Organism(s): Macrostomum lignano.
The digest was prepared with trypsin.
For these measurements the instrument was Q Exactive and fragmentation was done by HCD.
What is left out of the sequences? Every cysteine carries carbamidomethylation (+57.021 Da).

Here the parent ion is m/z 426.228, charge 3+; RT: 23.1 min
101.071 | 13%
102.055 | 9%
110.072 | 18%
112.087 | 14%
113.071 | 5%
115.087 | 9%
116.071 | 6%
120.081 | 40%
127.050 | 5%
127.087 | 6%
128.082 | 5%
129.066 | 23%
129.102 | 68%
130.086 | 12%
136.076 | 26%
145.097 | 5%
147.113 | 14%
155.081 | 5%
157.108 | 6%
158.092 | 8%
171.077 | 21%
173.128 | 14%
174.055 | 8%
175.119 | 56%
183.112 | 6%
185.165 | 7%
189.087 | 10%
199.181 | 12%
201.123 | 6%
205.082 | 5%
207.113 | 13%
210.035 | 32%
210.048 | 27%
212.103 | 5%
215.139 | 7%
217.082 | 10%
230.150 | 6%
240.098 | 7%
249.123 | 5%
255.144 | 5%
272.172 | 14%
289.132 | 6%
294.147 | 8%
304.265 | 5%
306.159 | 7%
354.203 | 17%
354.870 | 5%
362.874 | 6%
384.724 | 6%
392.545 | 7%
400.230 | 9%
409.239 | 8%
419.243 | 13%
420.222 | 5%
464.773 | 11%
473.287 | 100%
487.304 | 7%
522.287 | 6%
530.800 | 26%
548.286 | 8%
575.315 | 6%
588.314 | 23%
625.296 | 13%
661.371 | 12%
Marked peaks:
y1	175.119
y2	306.159
y3	419.243
y4	548.286
y5	661.371
y6++	409.239
y7++	473.287
y8++	530.800
y8+++	354.203
y9++	588.314
y9+++	392.545
b2	217.082
y1-H2O	157.108
y1-NH3	158.092
y2-NH3	289.132
y6-H2O++	400.230
y7-NH3++	464.773
y8-NH3++	522.287
a2	189.087
precursor-H2O+++	420.222
imm. E	102.055
imm. R-NH3	112.087
Sequence: TDDKRIEIMR
ID confidence: very strong
Modifications: none
Chemical formula: C52H93N17O18S
Measured neutral mass: 1275.662 Da